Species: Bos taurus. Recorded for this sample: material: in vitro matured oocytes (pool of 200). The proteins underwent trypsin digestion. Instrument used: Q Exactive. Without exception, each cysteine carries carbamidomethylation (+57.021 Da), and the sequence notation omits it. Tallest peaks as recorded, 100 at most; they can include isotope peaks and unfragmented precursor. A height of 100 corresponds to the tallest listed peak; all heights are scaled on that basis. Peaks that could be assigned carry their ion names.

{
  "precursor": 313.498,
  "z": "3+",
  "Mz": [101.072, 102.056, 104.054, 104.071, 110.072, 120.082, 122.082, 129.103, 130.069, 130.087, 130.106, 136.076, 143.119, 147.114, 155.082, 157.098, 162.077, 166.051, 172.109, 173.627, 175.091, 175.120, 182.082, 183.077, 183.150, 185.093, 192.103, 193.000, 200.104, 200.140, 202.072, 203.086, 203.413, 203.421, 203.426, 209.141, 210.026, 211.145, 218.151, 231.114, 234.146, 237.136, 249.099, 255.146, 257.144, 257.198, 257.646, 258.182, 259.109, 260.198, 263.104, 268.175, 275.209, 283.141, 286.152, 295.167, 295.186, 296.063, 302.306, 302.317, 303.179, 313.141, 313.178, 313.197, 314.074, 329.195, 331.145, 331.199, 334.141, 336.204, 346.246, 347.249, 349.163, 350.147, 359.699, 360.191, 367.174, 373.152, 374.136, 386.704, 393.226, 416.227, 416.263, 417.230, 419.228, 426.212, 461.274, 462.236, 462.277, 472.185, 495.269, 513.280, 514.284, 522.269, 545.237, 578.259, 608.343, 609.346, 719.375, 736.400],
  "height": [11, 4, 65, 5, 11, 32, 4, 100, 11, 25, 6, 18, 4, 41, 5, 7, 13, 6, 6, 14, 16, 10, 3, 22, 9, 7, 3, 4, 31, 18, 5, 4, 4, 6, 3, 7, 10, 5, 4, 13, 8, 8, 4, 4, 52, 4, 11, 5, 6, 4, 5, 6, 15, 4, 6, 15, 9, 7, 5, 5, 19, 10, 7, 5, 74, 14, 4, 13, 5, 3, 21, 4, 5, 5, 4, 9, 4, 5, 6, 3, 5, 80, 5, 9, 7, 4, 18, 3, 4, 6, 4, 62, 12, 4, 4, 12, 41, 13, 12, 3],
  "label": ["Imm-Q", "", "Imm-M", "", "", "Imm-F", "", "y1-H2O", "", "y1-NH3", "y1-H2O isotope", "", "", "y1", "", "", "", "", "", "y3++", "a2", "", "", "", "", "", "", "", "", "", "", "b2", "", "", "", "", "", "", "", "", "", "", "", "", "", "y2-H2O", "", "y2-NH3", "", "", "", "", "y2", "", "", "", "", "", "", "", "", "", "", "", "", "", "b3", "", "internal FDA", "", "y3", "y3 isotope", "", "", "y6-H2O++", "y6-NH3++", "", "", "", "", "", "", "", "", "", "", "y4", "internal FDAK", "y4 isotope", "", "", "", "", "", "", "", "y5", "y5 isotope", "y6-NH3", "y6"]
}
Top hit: MAQFDAKK
Estimated confidence: 99%
Molecular formula: C41H67N11O12S | Calculated mass: 937.4691 Da | Matched intensity: 37% | Backbone bonds with an ion: 6 of 7 | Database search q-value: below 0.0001 | Observed mass: 937.472 Da | Order not fixed by the main ion series: M1-A2